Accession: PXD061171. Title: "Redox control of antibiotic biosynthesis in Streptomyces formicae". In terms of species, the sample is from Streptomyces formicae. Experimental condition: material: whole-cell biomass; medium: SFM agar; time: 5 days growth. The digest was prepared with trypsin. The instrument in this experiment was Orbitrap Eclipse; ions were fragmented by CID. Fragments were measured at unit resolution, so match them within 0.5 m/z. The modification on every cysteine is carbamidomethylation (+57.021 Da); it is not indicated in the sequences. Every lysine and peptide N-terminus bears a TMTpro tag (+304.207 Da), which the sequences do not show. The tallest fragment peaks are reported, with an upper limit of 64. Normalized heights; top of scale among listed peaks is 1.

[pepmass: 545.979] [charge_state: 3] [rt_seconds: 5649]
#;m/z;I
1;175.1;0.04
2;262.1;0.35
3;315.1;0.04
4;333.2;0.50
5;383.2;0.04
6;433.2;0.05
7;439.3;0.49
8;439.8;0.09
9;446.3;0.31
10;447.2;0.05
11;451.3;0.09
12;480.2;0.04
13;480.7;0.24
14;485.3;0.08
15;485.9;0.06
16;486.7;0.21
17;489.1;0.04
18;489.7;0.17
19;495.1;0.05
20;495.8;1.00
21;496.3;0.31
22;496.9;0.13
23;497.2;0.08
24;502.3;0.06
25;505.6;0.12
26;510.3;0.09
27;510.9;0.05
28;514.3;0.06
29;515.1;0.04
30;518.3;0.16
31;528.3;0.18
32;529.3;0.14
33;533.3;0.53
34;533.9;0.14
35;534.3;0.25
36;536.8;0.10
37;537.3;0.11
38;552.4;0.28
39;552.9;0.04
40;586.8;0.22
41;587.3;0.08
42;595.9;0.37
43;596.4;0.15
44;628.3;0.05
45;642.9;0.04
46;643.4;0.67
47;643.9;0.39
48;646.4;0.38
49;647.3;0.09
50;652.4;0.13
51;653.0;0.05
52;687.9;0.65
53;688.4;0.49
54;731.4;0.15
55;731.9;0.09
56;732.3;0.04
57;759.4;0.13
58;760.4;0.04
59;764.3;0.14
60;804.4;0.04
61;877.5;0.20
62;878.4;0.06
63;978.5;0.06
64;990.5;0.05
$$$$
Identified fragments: y1 (175.1); y2 (262.1); y3 (333.2); y4 (446.3); y5 (533.3); y6 (646.4); y7 (759.4); b5 (764.3); b6 (877.5); b6++ (439.3); b7 (990.5); b7++ (495.8); b8++ (552.4); b9++ (595.9); b10++ (652.4); b11++ (687.9); b12++ (731.4); y9-H2O++ (485.3); b9-H2O++ (586.8); b10-H2O++ (643.4); y4 isotope (447.2); y6 isotope (647.3); y7 isotope (760.4); b6 isotope (878.4)
First choice: DGATDLLLSLASR [99%]
Modifications: only the fixed ones
Calculated monoisotopic mass: 1634.9164 Da
Share of listed intensity explained: 60%
Bonds covered: 8 of 12
Protein's organism: Streptomyces formicae
Neutral mass: 1634.915 Da
Stretches of unproven order: D1-D5